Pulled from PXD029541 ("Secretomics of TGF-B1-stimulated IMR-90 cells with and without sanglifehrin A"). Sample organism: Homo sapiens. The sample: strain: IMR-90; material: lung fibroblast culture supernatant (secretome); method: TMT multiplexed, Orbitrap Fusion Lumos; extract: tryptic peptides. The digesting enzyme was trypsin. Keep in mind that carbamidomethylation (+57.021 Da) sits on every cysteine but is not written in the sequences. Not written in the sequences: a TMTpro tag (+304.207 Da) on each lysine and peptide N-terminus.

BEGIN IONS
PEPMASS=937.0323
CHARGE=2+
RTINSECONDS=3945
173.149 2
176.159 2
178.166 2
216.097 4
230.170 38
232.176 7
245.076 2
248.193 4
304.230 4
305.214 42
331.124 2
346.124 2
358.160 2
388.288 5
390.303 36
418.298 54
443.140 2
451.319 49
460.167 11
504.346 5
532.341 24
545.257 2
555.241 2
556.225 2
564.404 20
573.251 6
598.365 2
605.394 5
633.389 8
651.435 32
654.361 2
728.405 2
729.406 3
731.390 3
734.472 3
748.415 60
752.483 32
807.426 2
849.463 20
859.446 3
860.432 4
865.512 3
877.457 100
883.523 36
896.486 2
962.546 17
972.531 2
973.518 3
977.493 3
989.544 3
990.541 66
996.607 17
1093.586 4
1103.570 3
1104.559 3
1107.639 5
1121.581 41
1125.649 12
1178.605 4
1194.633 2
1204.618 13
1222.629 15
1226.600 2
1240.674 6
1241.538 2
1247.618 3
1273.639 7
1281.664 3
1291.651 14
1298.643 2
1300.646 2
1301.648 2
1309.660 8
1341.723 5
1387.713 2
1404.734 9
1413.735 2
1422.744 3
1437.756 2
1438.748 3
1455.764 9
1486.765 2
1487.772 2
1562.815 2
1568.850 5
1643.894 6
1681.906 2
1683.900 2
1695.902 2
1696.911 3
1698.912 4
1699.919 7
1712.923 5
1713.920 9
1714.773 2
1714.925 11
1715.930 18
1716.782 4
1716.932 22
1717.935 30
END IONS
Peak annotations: int NT 216.097, int DE 245.076, cleaved tag 305.214, int NTD 331.124, int TDE 346.124, int DEI 358.160, a1 390.303, b1 418.298, y1 451.319, int NTDE 460.167, a2 504.346, b2 532.341, y2 564.404, a3 605.394, b3 633.389, y3 651.435, b4-NH3 731.390, y4-H2O 734.472, b4 748.415, y4 752.483, a5 849.463, b5-H2O 859.446, b5-NH3 860.432, y5-H2O 865.512, b5 877.457, y5 883.523, a6 962.546, b6-H2O 972.531, b6-NH3 973.518, b6 990.541, y6 996.607, a7 1093.586, b7-H2O 1103.570, b7-NH3 1104.559, y7-H2O 1107.639, b7 1121.581, y7 1125.649, a8 1194.633, b8-H2O 1204.618, b8 1222.629, y8 1240.674, a9 1281.664, b9-H2O 1291.651, b9 1309.660, y9 1341.723, b10-H2O 1404.734, b10 1422.744, y10-H2O 1437.756, y10-NH3 1438.748, y10 1455.764
First choice: INTDEIMTSLK [99%]
Mods: only the fixed ones; Error: -1.2 ppm; Share of listed intensity explained: 76%; Cleavages seen: 10 of 10; Taxon: Homo sapiens; Measured neutral mass: 1872.050 Da